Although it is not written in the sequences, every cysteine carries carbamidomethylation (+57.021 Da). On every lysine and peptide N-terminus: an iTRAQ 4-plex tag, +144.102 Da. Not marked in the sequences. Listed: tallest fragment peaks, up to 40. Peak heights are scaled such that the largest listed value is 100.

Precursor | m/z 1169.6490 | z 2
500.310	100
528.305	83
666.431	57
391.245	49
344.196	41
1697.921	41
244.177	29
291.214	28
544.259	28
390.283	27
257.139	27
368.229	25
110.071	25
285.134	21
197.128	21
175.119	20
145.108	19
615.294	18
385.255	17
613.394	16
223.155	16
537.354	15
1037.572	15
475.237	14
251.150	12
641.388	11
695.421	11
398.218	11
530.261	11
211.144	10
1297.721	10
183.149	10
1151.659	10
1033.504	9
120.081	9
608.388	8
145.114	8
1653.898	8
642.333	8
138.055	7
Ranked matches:
* VFHLPTTTFIGGQEPALPLR: 0.90
Mods: only the fixed ones | Monoisotopic mass: 2337.2967 Da | Precursor mass error: -5.7 ppm | Explained intensity: 70% | Backbone bonds with an ion: 9 of 19 | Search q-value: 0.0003 | From protein: 2-oxoglutarate dehydrogenase complex component E1 (Ogdh, Q60597) | Protein positions: 185-204 | Stretches of unproven order: P5-T8, F9-I10, G11-E14, P15-L17, P18-L19
Interpreted peaks: 110.071: immonium H, 120.081: immonium F, 145.108: intact tag, 175.119: y1, 183.149: internal LP-CO, 211.144: internal LP, 223.155: internal HL-CO, 244.177: b1, 251.150: internal HL, 257.139: internal FH-CO, 285.134: internal FH, 368.229: y3-NH3, 385.255: y3, 391.245: b2, 398.218: internal FHL, 500.310: a3, 528.305: b3, 613.394: a4, 641.388: b4, 666.431: y6, 1037.572: y10, 1297.721: y12, 1697.921: y16

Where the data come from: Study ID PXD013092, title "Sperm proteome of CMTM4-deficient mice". Source species: Mus musculus. The sample: material: sperm; itraq mix: Cmtm4 knockout and wild type. Digested with trypsin. Recorded on Q Exactive.